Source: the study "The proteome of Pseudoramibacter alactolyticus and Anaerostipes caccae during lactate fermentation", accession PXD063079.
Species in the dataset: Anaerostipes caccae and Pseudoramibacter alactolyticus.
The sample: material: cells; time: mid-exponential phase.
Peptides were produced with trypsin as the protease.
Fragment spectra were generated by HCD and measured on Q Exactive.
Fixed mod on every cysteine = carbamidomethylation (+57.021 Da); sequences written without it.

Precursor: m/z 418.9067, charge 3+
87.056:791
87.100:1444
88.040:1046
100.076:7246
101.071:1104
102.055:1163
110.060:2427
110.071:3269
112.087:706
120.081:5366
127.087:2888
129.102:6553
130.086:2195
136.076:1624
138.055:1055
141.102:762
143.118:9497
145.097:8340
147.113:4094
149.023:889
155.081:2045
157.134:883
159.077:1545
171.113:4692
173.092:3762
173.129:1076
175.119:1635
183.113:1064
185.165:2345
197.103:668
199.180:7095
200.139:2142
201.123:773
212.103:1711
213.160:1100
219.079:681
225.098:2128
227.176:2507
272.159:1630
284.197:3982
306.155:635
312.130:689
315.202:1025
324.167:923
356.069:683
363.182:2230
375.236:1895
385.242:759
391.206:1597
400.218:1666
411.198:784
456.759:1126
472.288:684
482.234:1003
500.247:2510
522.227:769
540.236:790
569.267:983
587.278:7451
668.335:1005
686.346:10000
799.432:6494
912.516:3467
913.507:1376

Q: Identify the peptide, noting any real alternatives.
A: ATGILIVSHSEK, very high, 99%

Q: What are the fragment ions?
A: 147.113 [y1]; 363.182 [y3]; 500.247 [y4]; 587.278 [y5]; 686.346 [y6]; 799.432 [y7]; 400.218 [y7^2]; 912.516 [y8]; 456.759 [y8^2]; 173.092 [b2]; 129.102 [y1-H2O]; 130.086 [y1-NH3]; 482.234 [y4-H2O]; 569.267 [y5-H2O]; 668.335 [y6-H2O]; 155.081 [b2-H2O]; 212.103 [b3-H2O]; 145.097 [a2]; 143.118 [int GI-CO]; 159.077 [int TG]; 171.113 [int GI]; 185.165 [int IV-CO]; 197.103 [int SH-CO]; 199.180 [int IL-CO]; 213.160 [int IV]; 225.098 [int SH]; 227.176 [int IL]; 272.159 [int TGI]; 284.197 [int GIL]; 306.155 [int VSH-H2O]; 312.130 [int SHS]; 324.167 [int VSH]; 385.242 [int TGIL]; 411.198 [int VSHS]; 102.055 [imm E]; 110.071 [imm H]

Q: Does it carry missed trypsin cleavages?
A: Missed cleavages: none.

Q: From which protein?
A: phosphoenolpyruvate--glycerone phosphotransferase (HMP0721_1338, E6MH53, Pseudoramibacter alactolyticus), residues 2 to 13.

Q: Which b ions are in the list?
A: b2.